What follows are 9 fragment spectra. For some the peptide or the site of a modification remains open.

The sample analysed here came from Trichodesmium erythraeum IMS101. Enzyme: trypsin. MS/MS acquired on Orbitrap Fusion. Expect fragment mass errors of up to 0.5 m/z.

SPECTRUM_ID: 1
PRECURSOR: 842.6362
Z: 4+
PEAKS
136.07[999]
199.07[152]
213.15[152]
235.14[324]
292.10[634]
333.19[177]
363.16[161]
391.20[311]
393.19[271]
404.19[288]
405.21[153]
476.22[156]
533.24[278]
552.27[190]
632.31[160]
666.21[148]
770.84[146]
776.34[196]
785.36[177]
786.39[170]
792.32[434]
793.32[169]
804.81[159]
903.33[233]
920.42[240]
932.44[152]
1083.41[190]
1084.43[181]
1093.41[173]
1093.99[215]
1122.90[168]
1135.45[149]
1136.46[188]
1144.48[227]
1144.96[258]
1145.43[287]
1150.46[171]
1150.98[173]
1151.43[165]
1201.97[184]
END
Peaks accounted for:
m/z 333.19: y3 +GEK
m/z 404.19: y4 +A
m/z 533.24: y5 +E
m/z 632.31: y6 +V
m/z 792.32: y7 +C(cam)
m/z 920.42: y8 +Q
m/z 1083.41: y9 +Y
m/z 1144.96: y21(2+)
m/z 292.10: b3 +GAY
m/z 391.20: b4 +V
m/z 903.33: y8-NH3
m/z 1135.45: y21-H2O(2+)
m/z 363.16: a4
m/z 136.07: Imm-Y
Interpretation: GAYVLSDSEGTPDIILIGTGGETYQC(cam)VEAGEK with a calcium ion in place of two protons (+37.947 Da) (unlocalised)
Match confidence: 40%

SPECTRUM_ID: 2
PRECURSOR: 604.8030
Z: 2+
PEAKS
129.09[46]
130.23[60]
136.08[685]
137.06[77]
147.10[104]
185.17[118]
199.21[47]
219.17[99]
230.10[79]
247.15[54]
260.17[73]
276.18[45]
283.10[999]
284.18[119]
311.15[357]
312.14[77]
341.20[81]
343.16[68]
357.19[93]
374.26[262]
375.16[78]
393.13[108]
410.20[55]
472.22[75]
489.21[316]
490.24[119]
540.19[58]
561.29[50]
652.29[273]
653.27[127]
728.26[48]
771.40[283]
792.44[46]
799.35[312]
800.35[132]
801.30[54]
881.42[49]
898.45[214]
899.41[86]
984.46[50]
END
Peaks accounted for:
m/z 147.10: y1 +K
m/z 260.17: y2 +L
m/z 374.26: y3 +N
m/z 489.21: y4 +N(deam)
m/z 652.29: y5 +Y
m/z 799.35: y6 +F
m/z 898.45: y7 +V
m/z 311.15: b2 +YF
m/z 410.20: b3 +V
m/z 129.09: y1-H2O
m/z 357.19: y3-NH3
m/z 472.22: y4-NH3
m/z 881.42: y7-NH3
m/z 393.13: b3-NH3
m/z 540.19: b4-NH3
m/z 283.10: a2
m/z 375.16: y3 M+1
m/z 490.24: y4 M+1
m/z 653.27: y5 M+1
m/z 800.35: y6 M+1
m/z 899.41: y7 M+1
Interpretation: YFVFYN(deam)NLK
Match confidence: 85%
Competing matches: YFVFYNN(deam)LK (confidence 10%)
These differ only in where the modification sits.

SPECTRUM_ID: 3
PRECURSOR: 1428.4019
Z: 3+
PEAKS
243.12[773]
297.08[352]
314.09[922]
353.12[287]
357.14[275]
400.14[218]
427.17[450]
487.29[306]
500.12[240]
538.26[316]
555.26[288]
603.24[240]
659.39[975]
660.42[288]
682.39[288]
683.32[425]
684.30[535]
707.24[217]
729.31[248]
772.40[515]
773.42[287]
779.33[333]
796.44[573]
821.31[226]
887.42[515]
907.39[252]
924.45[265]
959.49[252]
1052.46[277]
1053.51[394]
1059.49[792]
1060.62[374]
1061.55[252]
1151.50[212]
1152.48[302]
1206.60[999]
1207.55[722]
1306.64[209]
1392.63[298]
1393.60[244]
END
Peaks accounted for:
m/z 487.29: y4
m/z 659.39: y6 +GD
m/z 772.40: y7 +I
m/z 887.42: y8 +D
m/z 1059.49: y10 +TA
m/z 1206.60: y11 +F
m/z 1392.63: y13 +SV
m/z 243.12: b2 +NQ
m/z 314.09: b3 +A
m/z 427.17: b4 +L
m/z 555.26: b5 +Q
m/z 683.32: b6 +Q
m/z 796.44: b7 +L
m/z 924.45: b8 +Q
m/z 1052.46: b9 +Q
m/z 1151.50: b10 +V
m/z 297.08: b3-NH3
m/z 538.26: b5-NH3
m/z 779.33: b7-NH3
m/z 907.39: b8-NH3
m/z 660.42: y6 M+1
m/z 773.42: y7 M+1
m/z 1060.62: y10 M+1
m/z 1207.55: y11 M+1
m/z 1393.60: y13 M+1
Interpretation: NQALQQLQQVQTLELEQEVNQGQIESVFTADIGDNLIK via the M+1 peak
Match confidence: 90%

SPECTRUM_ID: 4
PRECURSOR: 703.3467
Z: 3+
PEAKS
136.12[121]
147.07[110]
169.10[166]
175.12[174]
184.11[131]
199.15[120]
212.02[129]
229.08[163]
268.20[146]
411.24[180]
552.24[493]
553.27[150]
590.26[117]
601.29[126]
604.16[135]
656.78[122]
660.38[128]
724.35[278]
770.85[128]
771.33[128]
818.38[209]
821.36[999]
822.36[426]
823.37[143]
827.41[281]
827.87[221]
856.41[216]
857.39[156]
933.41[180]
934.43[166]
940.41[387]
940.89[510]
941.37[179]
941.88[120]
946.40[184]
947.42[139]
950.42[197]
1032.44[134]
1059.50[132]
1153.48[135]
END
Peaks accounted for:
m/z 175.12: y1 +R
m/z 552.24: y4 +YTL
m/z 724.35: y6 +GD
m/z 821.36: y7 +P
m/z 411.24: y7(2+)
m/z 950.42: y8 +E
m/z 770.85: y13(2+)
m/z 827.41: y14(2+) +I
m/z 940.89: y16(2+) +PE
m/z 229.08: b2 +NN
m/z 818.38: b7
m/z 946.40: b8 +Q
m/z 933.41: y8-NH3
m/z 212.02: b2-NH3
m/z 136.12: Imm-Y
m/z 553.27: y4 M+1
m/z 822.36: y7 M+1
m/z 947.42: b8 M+1
Interpretation: NNPEIIDQVLEPGDYTLR with a sodium ion in place of a proton (+21.982 Da); the site is not settled
Match confidence: 90%

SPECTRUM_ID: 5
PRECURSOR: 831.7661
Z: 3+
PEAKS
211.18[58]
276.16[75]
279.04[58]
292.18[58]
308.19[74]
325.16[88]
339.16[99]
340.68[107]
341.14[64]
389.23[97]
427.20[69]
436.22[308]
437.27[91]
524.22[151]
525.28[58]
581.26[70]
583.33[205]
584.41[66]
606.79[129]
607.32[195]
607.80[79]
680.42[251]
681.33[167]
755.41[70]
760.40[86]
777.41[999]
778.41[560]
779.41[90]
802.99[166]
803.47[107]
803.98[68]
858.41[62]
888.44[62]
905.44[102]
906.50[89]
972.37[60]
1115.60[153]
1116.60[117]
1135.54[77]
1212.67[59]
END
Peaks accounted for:
m/z 276.16: y2 +TR
m/z 389.23: y3 +I
m/z 583.33: y5 +PP
m/z 292.18: y5(2+)
m/z 680.42: y6 +P
m/z 340.68: y6(2+)
m/z 777.41: y7 +P
m/z 905.44: y8 +Q
m/z 1115.60: y10 +PL
m/z 1212.67: y11 +P
m/z 607.32: y11(2+)
m/z 279.04: b2 +YD
m/z 760.40: y7-NH3
m/z 888.44: y8-NH3
m/z 584.41: y5 M+1
m/z 778.41: y7 M+1
m/z 1116.60: y10 M+1
Interpretation: YDFQGPPSLEFPPLQPPPPITR
Match confidence: 90%

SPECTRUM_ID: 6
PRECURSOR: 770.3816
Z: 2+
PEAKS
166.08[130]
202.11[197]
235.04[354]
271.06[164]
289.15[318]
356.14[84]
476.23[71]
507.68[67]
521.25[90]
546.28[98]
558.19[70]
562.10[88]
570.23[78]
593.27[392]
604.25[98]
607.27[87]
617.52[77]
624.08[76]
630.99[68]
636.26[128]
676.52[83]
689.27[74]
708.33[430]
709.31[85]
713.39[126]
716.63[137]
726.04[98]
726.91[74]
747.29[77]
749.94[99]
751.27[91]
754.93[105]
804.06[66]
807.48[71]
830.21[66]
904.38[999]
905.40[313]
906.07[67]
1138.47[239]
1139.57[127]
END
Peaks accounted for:
m/z 593.27: y7
m/z 708.33: y8 +N(deam)
m/z 807.48: y9 +V
m/z 904.38: y10 +P
m/z 521.25: y11(2+) +H
m/z 1138.47: y12 +P
m/z 570.23: y12(2+)
m/z 202.11: b2 +SN
m/z 289.15: b3 +S
m/z 636.26: b6 +IPH
m/z 271.06: b3-H2O
m/z 709.31: y8 M+1
m/z 905.40: y10 M+1
m/z 1139.57: y12 M+1
Interpretation: SNSIPHPVN(deam)GFGGGAK
Match confidence: 98%

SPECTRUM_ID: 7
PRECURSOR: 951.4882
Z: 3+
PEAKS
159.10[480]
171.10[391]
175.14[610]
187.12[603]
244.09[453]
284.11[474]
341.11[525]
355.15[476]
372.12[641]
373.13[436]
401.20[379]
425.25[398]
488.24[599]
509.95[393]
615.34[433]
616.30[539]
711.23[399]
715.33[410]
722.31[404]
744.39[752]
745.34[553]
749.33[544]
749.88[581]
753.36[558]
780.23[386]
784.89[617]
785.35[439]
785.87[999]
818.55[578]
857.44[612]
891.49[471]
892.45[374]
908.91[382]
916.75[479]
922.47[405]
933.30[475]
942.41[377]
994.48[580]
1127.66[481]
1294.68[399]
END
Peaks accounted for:
m/z 175.14: y1 +R
m/z 615.34: y5
m/z 744.39: y6 +E
m/z 857.44: y7 +L
m/z 994.48: y8 +H
m/z 749.88: y13(2+)
m/z 784.89: y14(2+) +A
m/z 187.12: b2 +VS
m/z 401.20: b4 +VD
m/z 780.23: b15(2+)
m/z 159.10: a2
Interpretation: VSVDPETNQTVIAGM(ox)GELHLEILVDR via the M+1 peak
Match confidence: 90%

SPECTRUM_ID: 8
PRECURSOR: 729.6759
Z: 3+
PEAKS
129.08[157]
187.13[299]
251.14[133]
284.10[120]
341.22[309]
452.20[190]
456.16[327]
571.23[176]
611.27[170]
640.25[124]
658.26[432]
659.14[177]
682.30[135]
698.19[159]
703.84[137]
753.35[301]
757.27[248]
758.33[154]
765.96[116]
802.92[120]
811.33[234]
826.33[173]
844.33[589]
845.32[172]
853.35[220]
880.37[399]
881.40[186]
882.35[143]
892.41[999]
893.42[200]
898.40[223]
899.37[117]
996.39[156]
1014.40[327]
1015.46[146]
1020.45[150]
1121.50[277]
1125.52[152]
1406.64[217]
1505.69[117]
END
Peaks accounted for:
m/z 284.10: y2 +HK
m/z 341.22: y3 +G
m/z 456.16: y4 +N(deam)
m/z 571.23: y5 +D
m/z 658.26: y6 +S
m/z 757.27: y7 +V
m/z 844.33: y8 +S
m/z 1014.40: y10 +GL
m/z 1505.69: y14
m/z 753.35: y14(2+)
m/z 251.14: b2 +LH
m/z 611.27: b5 +SC(cam)I
m/z 682.30: b6 +A
m/z 811.33: b7 +E
m/z 898.40: b8 +S
m/z 129.08: y1-H2O
m/z 640.25: y6-H2O
m/z 826.33: y8-H2O
m/z 1125.52: y11-NH3
m/z 880.37: b8-H2O
m/z 659.14: y6 M+1
m/z 758.33: y7 M+1
m/z 881.40: b8-H2O M+1
m/z 899.37: b8 M+1
m/z 1015.46: y10 M+1
Interpretation: LHSC(cam)IAESFQGLSVSDN(deam)GHK
Match confidence: 98%

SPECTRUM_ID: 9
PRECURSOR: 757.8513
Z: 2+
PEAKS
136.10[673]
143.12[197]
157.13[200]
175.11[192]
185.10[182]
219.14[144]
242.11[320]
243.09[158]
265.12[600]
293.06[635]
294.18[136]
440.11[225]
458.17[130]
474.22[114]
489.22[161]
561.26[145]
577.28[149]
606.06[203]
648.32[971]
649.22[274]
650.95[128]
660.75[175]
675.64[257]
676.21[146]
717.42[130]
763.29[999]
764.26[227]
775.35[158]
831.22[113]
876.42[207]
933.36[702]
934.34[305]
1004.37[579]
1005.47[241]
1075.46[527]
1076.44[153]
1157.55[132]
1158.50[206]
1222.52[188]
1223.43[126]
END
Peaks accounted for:
m/z 175.11: y1 +R
m/z 577.28: y4 +C(cam)LE
m/z 648.32: y5 +A
m/z 763.29: y6 +N(deam)
m/z 876.42: y7 +L
m/z 933.36: y8 +G
m/z 1004.37: y9 +A
m/z 1075.46: y10 +A
m/z 1222.52: y11 +F
m/z 676.21: y12(2+) +E
m/z 293.06: b2 +YE
m/z 440.11: b3 +F
m/z 157.13: y1-H2O
m/z 458.17: y8-H2O(2+)
m/z 265.12: a2
m/z 649.22: y5 M+1
m/z 764.26: y6 M+1
m/z 934.34: y8 M+1
m/z 1005.47: y9 M+1
m/z 1076.44: y10 M+1
m/z 1223.43: y11 M+1
Interpretation: YEFAAGLN(deam)AC(cam)LER
Match confidence: 98%